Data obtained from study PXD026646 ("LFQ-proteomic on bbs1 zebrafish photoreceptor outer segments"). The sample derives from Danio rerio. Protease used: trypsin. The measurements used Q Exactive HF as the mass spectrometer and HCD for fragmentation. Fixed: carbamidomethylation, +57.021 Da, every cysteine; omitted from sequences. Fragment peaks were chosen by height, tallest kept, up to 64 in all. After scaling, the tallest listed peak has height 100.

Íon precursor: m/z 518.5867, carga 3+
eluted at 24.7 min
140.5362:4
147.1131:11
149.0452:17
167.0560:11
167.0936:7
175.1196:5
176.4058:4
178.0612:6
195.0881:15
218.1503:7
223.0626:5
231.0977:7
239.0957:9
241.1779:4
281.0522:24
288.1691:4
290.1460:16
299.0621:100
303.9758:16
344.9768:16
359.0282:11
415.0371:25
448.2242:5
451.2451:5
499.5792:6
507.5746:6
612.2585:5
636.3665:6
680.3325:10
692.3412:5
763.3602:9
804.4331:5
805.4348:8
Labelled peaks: 147.11 y1 +K, 218.15 y2 +A, 636.37 y6, 451.25 y8 2+ +HQ, 680.33 y13 2+, 499.58 y14 3+ +H, 195.09 b2 +GH, 612.26 b12 2+, 167.09 a2
Best hit: GHDAGSQHQFTGIAK - fairly confident
PTMs: none | Theoretical neutral mass: 1552.7383 Da | Mass error: +0.0 ppm | Share of listed intensity explained: 18% | Measured neutral mass: 1552.738 Da | Termini: one end was not made by the enzyme | Stretches of unproven order: D3-Q7, H8-Q9, F10-G12